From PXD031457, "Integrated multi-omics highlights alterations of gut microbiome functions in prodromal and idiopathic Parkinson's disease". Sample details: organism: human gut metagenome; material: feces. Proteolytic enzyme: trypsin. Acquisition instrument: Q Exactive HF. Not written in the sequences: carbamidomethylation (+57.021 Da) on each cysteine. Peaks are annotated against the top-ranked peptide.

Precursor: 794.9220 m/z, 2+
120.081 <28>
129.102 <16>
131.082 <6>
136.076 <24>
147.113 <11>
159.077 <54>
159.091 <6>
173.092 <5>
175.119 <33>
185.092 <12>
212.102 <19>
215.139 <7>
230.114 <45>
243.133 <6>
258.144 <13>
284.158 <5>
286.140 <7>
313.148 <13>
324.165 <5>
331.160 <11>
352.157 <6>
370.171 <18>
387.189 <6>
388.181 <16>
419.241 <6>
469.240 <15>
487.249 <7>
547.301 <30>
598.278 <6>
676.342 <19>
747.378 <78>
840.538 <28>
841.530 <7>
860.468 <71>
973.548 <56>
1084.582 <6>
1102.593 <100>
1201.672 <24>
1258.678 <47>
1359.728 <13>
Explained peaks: 131.082 = a2 | 159.077 = b2 | 173.092 = internal-AT | 175.119 = y1 | 212.102 = b3-18 | 215.139 = internal-EL-28 | 230.114 = b3 | 243.133 = internal-EL | 258.144 = internal-TGV | 286.140 = internal-GVE | 313.148 = b4-18 | 331.160 = b4 | 370.171 = b5-18 | 387.189 = internal-TGVE | 388.181 = b5 | 419.241 = y3 | 469.240 = b6-18 | 487.249 = b6 | 547.301 = y4 | 598.278 = b7-18 | 676.342 = y5 | 747.378 = y6 | 860.468 = y7 | 973.548 = y8 | 1084.582 = y9-18 | 1102.593 = y9 | 1201.672 = y10 | 1258.678 = y11 | 1359.728 = y12
Best hit: TGATGVELLAEQMIR
Confidence: 99%
Mods: none | Elemental formula: C67H117N19O23S | Precursor mass error: +0.3 ppm | Backbone bonds with an ion: 12 of 14 | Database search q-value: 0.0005 | Precursor neutral mass: 1587.829 Da